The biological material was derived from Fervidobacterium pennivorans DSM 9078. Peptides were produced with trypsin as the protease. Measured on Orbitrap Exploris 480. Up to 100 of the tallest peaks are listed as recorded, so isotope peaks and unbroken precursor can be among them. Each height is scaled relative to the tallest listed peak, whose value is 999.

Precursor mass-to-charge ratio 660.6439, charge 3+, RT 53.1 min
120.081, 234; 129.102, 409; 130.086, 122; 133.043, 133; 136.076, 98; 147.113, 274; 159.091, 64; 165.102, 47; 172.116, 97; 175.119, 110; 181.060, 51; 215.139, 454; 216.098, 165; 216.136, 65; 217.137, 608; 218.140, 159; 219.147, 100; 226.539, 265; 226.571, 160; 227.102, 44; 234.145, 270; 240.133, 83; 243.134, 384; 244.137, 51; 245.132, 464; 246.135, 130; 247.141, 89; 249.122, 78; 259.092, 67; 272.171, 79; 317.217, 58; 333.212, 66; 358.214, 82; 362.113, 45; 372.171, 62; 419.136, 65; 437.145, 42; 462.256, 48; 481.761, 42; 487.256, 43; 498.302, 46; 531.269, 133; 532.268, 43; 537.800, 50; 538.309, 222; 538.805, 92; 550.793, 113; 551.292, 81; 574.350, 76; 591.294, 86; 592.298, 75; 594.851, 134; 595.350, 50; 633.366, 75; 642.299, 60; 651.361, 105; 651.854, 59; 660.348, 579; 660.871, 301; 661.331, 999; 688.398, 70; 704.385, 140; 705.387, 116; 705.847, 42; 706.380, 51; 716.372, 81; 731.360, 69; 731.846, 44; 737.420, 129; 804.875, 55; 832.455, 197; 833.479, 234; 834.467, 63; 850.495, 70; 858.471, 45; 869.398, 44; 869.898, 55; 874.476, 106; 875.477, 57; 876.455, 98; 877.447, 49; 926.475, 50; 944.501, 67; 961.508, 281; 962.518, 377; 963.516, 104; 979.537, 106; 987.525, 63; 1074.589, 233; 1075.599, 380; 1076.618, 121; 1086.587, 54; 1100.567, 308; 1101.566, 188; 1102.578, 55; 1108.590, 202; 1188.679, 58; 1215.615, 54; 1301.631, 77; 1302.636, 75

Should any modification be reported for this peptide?
Yes, namely carbamidomethylation on C5.

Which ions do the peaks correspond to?
120.081 (imm F) | 129.102 (y1-H2O) | 130.086 (y1-NH3) | 133.043 (imm C(cam)) | 147.113 (y1) | 159.091 (imm W) | 215.139 (a2) | 243.134 (b2) | 244.137 (b2 iso1) | 317.217 (y3) | 362.113 (C[+57.0215]SN internal) | 372.171 (b3) | 419.136 (EFC[+57.0215]-H2O internal) | 437.145 (EFC[+57.0215] internal) | 550.793 (y9++) | 551.292 (y9++ iso1) | 574.350 (y5) | 688.398 (y6) | 804.875 (y13++) | 869.398 (y14++) | 869.898 (y14++ iso1) | 874.476 (y7) | 875.477 (y7 iso1) | 1100.567 (y9) | 1101.566 (y9 iso1) | 1102.578 (y9 iso2) | 1301.631 (y11) | 1302.636 (y11 iso1)

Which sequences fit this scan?
LEEFC[+57.0215]SNPEWNKEGLK (near certain, 99%)

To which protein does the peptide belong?
Protein translocase subunit SecA (secA, H9UDU6), residues 688 to 703.